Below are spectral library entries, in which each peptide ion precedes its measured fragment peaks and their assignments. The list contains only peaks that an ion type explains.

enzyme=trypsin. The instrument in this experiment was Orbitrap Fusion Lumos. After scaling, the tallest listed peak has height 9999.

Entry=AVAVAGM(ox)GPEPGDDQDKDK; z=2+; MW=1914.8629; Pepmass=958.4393
# Peak m/z  Abundance  label
1017.461  9999  y9
242.150  4840  b3
171.113  3082  b2
748.353  2952  y6
1300.577  2944  y12
628.225  2377  internal-PGDDQD
1511.671  2165  y15-CH4SO
633.324  1568  y5
999.446  1246  y9-H2O
1243.558  1049  y11
390.236  873  y3
341.219  836  b4
313.225  760  a4
1504.623  668  y14
920.397  633  y8
863.379  608  y7
1128.482  596  y10-H2O
262.140  592  y2
385.137  587  internal-PGDD
616.301  580  b7
505.263  556  y4
1000.429  550  y9-NH3
513.196  492  internal-PGDDQ
1283.528  485  y12-NH3
1447.626  472  y13
284.126  455  internal-GPE
1282.565  445  y12-H2O
509.228  383  y9 2+
244.130  369  y2-H2O
1146.502  366  y10
730.349  359  y6-H2O
228.134  349  internal-VAG
205.065  307  internal-GM(ox)
333.124  300  internal-AGM(ox)G
227.104  295  internal-PE
1429.601  285  y13-H2O
$$$$
Estimated confidence: 99%

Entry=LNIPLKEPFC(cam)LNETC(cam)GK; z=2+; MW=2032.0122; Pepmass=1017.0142
# Peak m/z  Abundance  label
1225.534  9999  y10
228.134  7104  b2
1692.808  4157  y14
1354.577  2214  y11
468.282  2081  internal-PLKE
364.165  1899  y3
1482.676  1859  y12
465.213  1772  y4
708.298  1765  y6
339.240  1656  internal-PLK
981.414  1572  y8
183.149  1435  internal-IP-CO
761.332  1199  internal-PFC(cam)LNE
211.144  1185  internal-IP
821.383  1142  y7
405.160  1134  internal-PFC(cam)
1336.560  1037  y11-H2O
200.139  988  a2
211.108  968  b2-NH3
1128.479  912  y9
594.256  836  y5
204.134  821  y2
218.060  710  internal-C(cam)G
808.495  702  b7
1595.750  684  y13
240.134  619  internal-KE-H2O
518.244  604  internal-PFC(cam)L
576.246  486  y5-H2O
242.186  477  internal-LK
341.219  422  b3
632.286  407  internal-PFC(cam)LN
274.121  389  internal-C(cam)L
325.188  380  internal-NIP
258.145  334  internal-KE
1675.784  314  y14-NH3
$$$$
Estimated confidence: 99%

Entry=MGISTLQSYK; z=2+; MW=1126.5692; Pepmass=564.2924
# Peak m/z  Abundance  label
826.431  9999  y7
996.536  5605  y9
129.102  3991  y1-H2O
189.068  2037  b2
397.208  1797  y3
739.401  1671  y6
136.075  1667  immonium Y
147.112  1476  y1
638.348  1141  y5
525.263  951  y4
939.513  829  y8
130.086  819  y1-NH3
310.176  817  y2
808.421  771  y7-H2O
508.240  730  y4-NH3
507.262  691  y4-H2O
$$$$
Estimated confidence: 99%

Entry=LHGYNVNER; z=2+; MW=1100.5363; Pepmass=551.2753
# Peak m/z  Abundance  label
851.401  9999  y7
988.462  5590  y8
251.151  2264  b2
794.381  1390  y6
110.071  1094  immonium H
223.155  886  a2
175.119  821  y1
631.316  718  y5
970.448  569  y8-H2O
195.088  412  internal-HG
308.172  403  b3
834.377  327  y7-NH3
401.178  225  y3-NH3
517.273  212  y4
335.136  189  internal-GYN
418.206  188  y3
614.291  170  y5-NH3
136.076  103  immonium Y
304.163  102  y2
434.204  101  internal-GYNV
$$$$
Estimated confidence: 99%